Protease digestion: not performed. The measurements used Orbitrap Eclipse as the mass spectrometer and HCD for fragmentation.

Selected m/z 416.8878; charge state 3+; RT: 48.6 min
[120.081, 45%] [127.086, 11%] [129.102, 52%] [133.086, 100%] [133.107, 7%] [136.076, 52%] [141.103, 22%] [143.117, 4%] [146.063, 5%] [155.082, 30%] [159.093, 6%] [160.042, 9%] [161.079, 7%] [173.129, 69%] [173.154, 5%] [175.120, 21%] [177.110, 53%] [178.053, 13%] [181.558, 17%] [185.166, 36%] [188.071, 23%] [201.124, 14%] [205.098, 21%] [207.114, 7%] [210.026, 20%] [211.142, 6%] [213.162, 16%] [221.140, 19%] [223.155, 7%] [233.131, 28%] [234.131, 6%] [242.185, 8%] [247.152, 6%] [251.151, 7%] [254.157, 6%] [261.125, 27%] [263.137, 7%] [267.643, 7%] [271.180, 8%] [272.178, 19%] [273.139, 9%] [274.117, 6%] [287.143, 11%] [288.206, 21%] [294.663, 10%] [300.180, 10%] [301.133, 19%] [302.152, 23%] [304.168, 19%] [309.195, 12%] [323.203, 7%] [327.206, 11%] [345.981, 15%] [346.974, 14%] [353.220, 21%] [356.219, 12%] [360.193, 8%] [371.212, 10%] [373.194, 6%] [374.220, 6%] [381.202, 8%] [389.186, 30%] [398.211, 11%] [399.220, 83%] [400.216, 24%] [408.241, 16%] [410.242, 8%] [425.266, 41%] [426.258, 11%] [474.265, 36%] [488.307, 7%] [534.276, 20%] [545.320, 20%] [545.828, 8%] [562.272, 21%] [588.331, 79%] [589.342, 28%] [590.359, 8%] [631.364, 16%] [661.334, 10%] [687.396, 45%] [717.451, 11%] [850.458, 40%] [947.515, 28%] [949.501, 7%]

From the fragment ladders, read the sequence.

Converting the precursor at m/z 416.8878 (3+) to neutral mass gives 1247.642 Da.

Reading the y ions from the C-terminus, with water plus a proton (19.018) as the start:
y1 175.120: +156.102 = R
y2 288.206: +113.086 = L/I
y3 425.266: +137.060 = H
y4 588.331: +163.065 = Y
y5 687.396: +99.065 = V
y6 850.458: +163.062 = Y
y7 947.515: +97.057 = P
From the final y ion to the whole peptide (MH+): 301.13 = a gap that this step does not resolve

b fragments, read from the N-terminus, starting with one proton (1.007):
b2 155.082: +154.075 = possibly G + P (order not shown)
b3 302.152: +147.070 = F
b5 562.272: +260.120 = possibly L/I + M(+15.99), or P + Y (order not shown)
b6 661.334: +99.062 = V

Combined: <gap 154.075>FPYVYHLR. These steps give only the mass of each gap. Any L could be I.

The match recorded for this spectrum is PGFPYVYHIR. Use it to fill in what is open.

154.075: PG, 154.074 by calculation
Peptide mass: 1247.645 Da (calculated).

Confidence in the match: 99%
Peak annotations: y1 = 175.120; y2 = 288.206; y3 = 425.266; y4 = 588.331; y4^2+ = 294.663; y5 = 687.396; y6 = 850.458; y7 = 947.515; y7^2+ = 474.265; b2 = 155.082; b3 = 302.152; b5 = 562.272; b6 = 661.334; y2-17 = 271.180; y3-17 = 408.241; b4-18 = 381.202; a2 = 127.086; a5 = 534.276; int PYV = 360.193; immonium F = 120.081; immonium Y = 136.076